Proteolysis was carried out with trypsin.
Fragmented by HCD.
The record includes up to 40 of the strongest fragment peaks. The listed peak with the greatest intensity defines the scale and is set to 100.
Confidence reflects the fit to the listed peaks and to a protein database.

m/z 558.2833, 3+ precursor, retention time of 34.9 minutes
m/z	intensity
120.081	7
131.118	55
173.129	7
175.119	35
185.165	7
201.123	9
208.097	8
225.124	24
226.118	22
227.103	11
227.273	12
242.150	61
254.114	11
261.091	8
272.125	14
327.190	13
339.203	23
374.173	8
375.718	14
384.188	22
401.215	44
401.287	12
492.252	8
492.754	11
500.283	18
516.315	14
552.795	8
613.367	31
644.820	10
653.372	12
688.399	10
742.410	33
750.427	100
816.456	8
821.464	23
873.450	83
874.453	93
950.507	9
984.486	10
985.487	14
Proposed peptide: GDVISD[Dehydrated]GPEAPHDILR
Reliability: low, 55%
Could also be: GDVIS[Dehydrated]DGPEAPHDILR, very low, 35%
Precursor neutral mass: 1671.828 Da
Fragment ions under the best match: y6 = 750.427, y1 = 175.119, y7 = 821.464, y6 2+ = 375.718, b3 = 272.125, y4 = 516.315, y5 2+ = 327.190, y5 = 653.372, y3 = 401.287, b3-H2O = 254.114, y12 2+ = 644.820, y8 = 950.507, y10 2+ = 552.795